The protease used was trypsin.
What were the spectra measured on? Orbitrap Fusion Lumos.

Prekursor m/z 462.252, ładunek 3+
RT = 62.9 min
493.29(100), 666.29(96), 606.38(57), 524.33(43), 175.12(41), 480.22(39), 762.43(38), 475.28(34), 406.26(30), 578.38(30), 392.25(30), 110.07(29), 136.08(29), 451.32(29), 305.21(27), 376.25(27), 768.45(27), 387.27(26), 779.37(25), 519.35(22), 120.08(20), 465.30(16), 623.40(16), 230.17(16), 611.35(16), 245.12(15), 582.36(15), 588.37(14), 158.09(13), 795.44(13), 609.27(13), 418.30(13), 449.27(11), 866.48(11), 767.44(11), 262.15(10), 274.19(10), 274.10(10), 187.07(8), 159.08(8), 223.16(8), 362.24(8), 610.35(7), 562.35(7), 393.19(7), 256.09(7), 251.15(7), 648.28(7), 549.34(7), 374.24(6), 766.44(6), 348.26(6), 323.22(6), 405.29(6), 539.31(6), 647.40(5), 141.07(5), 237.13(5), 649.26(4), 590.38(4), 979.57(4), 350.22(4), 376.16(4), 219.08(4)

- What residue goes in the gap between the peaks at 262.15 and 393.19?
  The difference is 131.04, which corresponds to methionine (M), residue mass 131.04.

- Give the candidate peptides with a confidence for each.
  [TMTpro]-STIIGESMSR [secure, 99%]

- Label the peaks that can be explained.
  * 175.12 = y1+
* 262.15 = y2+
* 393.19 = y3+
* 480.22 = y4+
* 609.27 = y5+
* 666.29 = y6+
* 779.37 = y7+
* 392.25 = b1+
* 493.29 = b2+
* 606.38 = b3+
* 158.09 = y1-NH3+
* 245.12 = y2-NH3+
* 376.16 = y3-NH3+
* 648.28 = y6-H2O+
* 649.26 = y6-NH3+
* 475.28 = b2-H2O+
* 588.37 = b3-H2O+
* 465.30 = a2+
* 578.38 = a3+
* 159.08 = int. GE-CO
* 187.07 = int. GE
* 219.08 = int. SM
* 256.09 = int. GES-H2O
* 274.10 = int. GES
* 305.21 = cleaved tag
Further peaks fit a co-eluting peptide: [TMTpro]-TLAGDVHIVR, charge 3, m/z 462.28; its peaks: y2+ 274.19, y3+ 387.27, b2+ 519.35, y4+ 524.33, b3+ 590.38, y5+ 623.40, b4+ 647.40, b5+ 762.43, y7+ 795.44, y8+ 866.48, y9+ 979.57